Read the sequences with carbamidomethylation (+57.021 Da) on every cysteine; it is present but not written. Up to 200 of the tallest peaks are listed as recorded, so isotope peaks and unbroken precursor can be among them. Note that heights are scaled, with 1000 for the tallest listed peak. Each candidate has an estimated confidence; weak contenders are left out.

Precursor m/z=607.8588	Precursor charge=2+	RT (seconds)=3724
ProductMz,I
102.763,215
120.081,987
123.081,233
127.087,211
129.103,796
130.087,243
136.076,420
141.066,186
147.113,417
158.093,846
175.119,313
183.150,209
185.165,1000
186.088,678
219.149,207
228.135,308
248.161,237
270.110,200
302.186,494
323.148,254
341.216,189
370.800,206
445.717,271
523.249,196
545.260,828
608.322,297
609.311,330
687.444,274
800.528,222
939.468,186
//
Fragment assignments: 147.113 y1, 248.161 y2, 687.444 y6, 800.528 y7, 186.088 b2, 129.103 y1-H2O, 130.087 y1-NH3, 270.110 b3-NH3, 158.093 a2
Suggested sequence: NATQLVQVLTK - firm
Modified residues: none; Elemental formula: C53H95N15O17; Calculated mass: 1213.7030 Da; Precursor mass error: +0.0 ppm; Bond coverage: 5 of 10; From protein: Helicase C-terminal domain-containing protein (PTTT1_LOCUS30320, A0A8J9SZ15); Position in protein: 116-126; Taxon: Phaeodactylum tricornutum

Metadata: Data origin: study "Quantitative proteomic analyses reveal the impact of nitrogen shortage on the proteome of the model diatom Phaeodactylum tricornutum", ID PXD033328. Sample source (organism): Phaeodactylum tricornutum. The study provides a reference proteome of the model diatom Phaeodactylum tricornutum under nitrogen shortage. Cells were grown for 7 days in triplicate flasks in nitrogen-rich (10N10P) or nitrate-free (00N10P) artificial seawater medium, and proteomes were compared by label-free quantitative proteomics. Recorded for this sample: strain: Pt1 CCMP2561; material: cells; time: 7 days. Protein cleavage by trypsin. Setup: Q Exactive HF, HCD.